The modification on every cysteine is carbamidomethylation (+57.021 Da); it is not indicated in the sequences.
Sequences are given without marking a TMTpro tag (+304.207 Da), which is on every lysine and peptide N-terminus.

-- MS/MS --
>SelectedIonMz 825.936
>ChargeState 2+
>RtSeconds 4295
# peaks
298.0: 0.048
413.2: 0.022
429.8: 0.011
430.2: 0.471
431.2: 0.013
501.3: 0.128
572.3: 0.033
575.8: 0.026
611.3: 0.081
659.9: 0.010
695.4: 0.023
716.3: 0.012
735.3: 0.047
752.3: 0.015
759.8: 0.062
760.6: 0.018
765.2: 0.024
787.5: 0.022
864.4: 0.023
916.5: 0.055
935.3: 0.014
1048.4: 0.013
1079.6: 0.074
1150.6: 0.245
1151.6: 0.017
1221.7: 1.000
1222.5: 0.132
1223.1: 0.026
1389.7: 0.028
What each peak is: 430.2 is y4; 501.3 is y5; 572.3 is y6; 735.3 is y7; 864.4 is y8; 787.5 is b5; 916.5 is b6; 1079.6 is b7; 1150.6 is b8; 1221.7 is b9; 1389.7 is b11; 413.2 is y4-NH3; 431.2 is y4 isotope; 1151.6 is b8 isotope; 1222.5 is b9 isotope
Candidate sequences:
1) AQVLAEYAAPAEN (99%)
PTMs: only the fixed ones | Molecular formula: C67[13C]7H116N16[15N]2O24 | Calculated monoisotopic mass: 1649.8585 Da | Bonds covered: 6 of 12 | Precursor neutral mass: 1649.857 Da | Residues whose order the peaks leave open: A1-A5, P10-A11, E12-N13

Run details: The sample under study is from Streptomyces formicae. Experimental condition: material: whole-cell biomass; medium: SFM agar; time: 5 days growth. The proteins were cleaved with trypsin. The peptide ions were fragmented by CID; the mass spectrometer was Orbitrap Eclipse. Fragment m/z values are accurate only to about 0.5.